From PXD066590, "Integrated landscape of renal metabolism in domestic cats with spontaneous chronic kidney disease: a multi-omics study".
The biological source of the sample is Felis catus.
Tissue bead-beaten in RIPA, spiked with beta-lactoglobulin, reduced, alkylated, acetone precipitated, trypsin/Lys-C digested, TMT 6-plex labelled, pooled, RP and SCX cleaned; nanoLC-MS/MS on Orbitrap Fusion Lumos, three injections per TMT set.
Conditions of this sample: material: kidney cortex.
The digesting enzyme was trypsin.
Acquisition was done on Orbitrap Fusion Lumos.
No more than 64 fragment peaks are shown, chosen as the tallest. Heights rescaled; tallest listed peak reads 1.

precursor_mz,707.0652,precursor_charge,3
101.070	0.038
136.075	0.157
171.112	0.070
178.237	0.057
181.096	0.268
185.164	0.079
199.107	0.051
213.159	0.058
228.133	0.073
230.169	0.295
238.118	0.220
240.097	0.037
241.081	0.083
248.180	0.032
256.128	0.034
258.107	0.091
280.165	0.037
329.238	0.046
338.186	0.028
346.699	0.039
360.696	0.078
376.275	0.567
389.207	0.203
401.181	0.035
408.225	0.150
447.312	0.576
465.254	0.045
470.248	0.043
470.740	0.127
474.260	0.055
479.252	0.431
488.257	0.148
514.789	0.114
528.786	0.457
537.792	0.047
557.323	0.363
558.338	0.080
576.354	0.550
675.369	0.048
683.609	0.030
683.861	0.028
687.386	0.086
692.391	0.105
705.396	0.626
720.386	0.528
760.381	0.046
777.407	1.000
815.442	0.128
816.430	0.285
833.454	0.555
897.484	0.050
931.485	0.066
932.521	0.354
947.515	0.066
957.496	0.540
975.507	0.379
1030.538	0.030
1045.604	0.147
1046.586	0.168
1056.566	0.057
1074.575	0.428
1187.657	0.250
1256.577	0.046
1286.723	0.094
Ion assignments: 777.407 b6, 705.396 y4, 447.312 y2, 376.275 y1, 833.454 y5, 576.354 y3, 957.496 b8-H2O, 720.386 b5, 1074.575 b9, 975.507 b8, 557.323 b4, 932.521 y6, 230.169 cleaved tag, 816.430 y5-NH3, 181.096 internal PT-H2O, 1187.657 b10, 238.118 internal GPT-H2O, 1046.586 a9, 136.075 Y immonium, 408.225 y5-H2O 2+, 1045.604 y7, 815.442 y5-H2O, 514.789 y7-NH3 2+, 692.391 a5, 1286.723 b11, 258.107 internal QE, 687.386 y4-H2O, 558.338 y3-H2O, 185.164 internal VL-CO, 228.133 internal VQ, 171.112 internal PT-CO, 947.515 a8, 213.159 internal VL, 1056.566 b9-H2O, 199.107 internal PT, 329.238 b1, 760.381 b6-NH3, 101.070 Q immonium, 280.165 y3-NH3 2+, 240.097 internal QE-H2O, 256.128 internal GPT
Top candidate: [TMT6plex]-VGGNYGPTVLVQEEAK[TMT6plex]
Estimated confidence: 0.99
Elemental formula: C89[13C]8H157N21[15N]2O29
Calculated mass: 2118.1727 Da
Precursor mass error: +0.5 ppm
Matched intensity: 82%
Bond coverage: 12 of 15
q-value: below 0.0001
Residues whose order the peaks leave open: G2-N4, P7-T8